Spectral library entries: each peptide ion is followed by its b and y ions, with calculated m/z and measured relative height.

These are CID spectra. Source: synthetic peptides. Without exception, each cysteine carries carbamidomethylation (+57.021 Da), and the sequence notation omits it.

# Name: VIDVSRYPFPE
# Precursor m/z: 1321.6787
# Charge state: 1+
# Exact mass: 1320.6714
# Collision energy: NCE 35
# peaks
489.234 ... 20 <y4>
652.298 ... 40 <y5>
670.388 ... 130 <b6>
808.399 ... 30 <y6>
833.452 ... 90 <b7>
895.431 ... 40 <y7>
994.499 ... 1000 <y8>
1077.573 ... 80 <b9>
1109.526 ... 100 <y9>
1174.625 ... 150 <b10>
1222.610 ... 10 <y10>

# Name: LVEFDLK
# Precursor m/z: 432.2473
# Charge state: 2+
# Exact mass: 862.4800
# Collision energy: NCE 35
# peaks
213.160 ... 280 <b2>
260.197 ... 130 <y2>
342.202 ... 30 <b3>
375.224 ... 10 <y3>
522.292 ... 80 <y4>
604.298 ... 120 <b5>
651.335 ... 1000 <y5>
750.403 ... 60 <y6>

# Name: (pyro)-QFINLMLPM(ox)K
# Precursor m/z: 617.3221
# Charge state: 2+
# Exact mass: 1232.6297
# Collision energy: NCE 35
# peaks
259.108 ... 10 <b2>
294.148 ... 20 <y2>
372.192 ... 30 <b3>
374.708 ... 10 <y6++>
391.201 ... 390 <y3>
431.730 ... 30 <y7++>
486.235 ... 150 <b4>
488.272 ... 130 <y8++>
504.285 ... 1000 <y4>
599.319 ... 730 <b5>
635.326 ... 340 <y5>
730.359 ... 300 <b6>
748.410 ... 70 <y6>
843.443 ... 290 <b7>
862.453 ... 70 <y7>
1087.531 ... 40 <b9>